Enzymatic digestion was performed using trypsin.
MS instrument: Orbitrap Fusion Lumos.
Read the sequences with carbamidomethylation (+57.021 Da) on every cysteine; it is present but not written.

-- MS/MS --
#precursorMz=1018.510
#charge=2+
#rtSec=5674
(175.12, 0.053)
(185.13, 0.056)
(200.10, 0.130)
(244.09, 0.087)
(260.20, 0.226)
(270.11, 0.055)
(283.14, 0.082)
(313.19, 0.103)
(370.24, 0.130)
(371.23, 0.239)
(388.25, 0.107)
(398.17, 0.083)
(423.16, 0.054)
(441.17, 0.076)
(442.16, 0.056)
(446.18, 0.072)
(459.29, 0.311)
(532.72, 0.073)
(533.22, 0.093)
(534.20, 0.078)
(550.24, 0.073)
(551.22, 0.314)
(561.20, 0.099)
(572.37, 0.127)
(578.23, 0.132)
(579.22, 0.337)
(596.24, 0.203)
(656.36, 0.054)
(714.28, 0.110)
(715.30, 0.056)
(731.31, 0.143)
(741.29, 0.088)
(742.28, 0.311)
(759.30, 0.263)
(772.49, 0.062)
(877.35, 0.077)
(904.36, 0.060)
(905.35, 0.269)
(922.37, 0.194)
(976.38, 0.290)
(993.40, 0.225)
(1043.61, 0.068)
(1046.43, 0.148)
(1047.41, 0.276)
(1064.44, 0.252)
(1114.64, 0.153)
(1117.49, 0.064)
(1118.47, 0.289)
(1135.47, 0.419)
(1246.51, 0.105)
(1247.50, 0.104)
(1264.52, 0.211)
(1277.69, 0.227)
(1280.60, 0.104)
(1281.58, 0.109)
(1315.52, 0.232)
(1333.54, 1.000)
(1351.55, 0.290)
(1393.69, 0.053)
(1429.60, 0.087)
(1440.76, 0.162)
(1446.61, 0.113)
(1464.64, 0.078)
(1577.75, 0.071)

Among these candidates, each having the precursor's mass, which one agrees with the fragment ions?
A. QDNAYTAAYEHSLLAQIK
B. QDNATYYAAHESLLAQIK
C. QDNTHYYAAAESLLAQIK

Option C. For the b and y ions, the match counts are 10 for A, 11 for B and 20 for C.

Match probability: 0.99
Interpreted peaks: 260.20 y2, 388.25 y3, 459.29 y4, 572.37 y5, 772.49 y7, 1043.61 y10, 1114.64 y11, 1277.69 y12, 1440.76 y13, 244.09 b2, 596.24 b5, 759.30 b6, 922.37 b7, 993.40 b8, 1064.44 b9, 532.72 b9++, 1135.47 b10, 1264.52 b11, 1351.55 b12, 1464.64 b13, 370.24 y3-H2O, 371.23 y3-NH3, 441.17 b4-H2O, 442.16 b4-NH3, 578.23 b5-H2O, 579.22 b5-NH3, 741.29 b6-H2O, 742.28 b6-NH3, 904.36 b7-H2O, 905.35 b7-NH3, 976.38 b8-NH3, 1046.43 b9-H2O, 1047.41 b9-NH3, 1246.51 b11-H2O, 1247.50 b11-NH3, 1333.54 b12-H2O, 1446.61 b13-H2O, 731.31 a6, 185.13 internal LA, 200.10 internal AQ, 313.19 internal LAQ, 398.17 internal YYA